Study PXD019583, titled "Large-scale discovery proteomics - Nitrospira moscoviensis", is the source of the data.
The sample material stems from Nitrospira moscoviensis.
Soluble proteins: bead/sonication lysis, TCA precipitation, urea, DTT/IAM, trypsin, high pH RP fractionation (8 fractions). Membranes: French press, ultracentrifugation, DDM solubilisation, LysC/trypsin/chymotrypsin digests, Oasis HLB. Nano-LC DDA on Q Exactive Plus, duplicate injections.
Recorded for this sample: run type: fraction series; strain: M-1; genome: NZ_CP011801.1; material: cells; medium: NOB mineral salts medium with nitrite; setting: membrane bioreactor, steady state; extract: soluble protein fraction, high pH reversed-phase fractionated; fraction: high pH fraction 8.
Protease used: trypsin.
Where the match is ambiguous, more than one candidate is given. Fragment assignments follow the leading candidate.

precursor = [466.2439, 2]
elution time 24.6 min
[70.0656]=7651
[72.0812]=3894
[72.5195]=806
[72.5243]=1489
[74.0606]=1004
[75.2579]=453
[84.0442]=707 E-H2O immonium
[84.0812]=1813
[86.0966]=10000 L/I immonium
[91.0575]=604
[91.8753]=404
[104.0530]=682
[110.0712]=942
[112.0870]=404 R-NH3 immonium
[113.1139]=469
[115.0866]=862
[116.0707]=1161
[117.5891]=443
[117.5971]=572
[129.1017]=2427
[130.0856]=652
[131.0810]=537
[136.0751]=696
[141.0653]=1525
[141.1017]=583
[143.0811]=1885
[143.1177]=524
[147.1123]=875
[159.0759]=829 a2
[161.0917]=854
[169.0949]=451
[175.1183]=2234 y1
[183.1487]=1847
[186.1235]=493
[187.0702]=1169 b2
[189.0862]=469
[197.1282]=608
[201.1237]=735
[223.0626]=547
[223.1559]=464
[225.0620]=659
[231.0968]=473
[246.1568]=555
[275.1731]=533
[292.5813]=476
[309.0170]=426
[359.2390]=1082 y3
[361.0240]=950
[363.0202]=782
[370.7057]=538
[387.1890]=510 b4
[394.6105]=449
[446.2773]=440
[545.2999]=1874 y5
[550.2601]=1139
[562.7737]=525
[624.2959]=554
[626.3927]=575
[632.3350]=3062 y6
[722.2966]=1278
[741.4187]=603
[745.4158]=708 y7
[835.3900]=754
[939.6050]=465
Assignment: ADLSGEAIR
Confidence: very strong, 99%
Elemental formula: C38H66N12O15; Calculated monoisotopic mass: 930.4771 Da; Share of listed intensity explained: 30%; Bond coverage: 5 of 8; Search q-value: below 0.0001; Source protein: RNA polymerase subunit sigma-24 (NITMOv2_0454, A0A0K2G7H5); Position in protein: 216-224; Taxon: Nitrospira moscoviensis; Observed mass: 930.473 Da; Order not fixed by the main ion series: A1-D2, G5-E6, A7-I8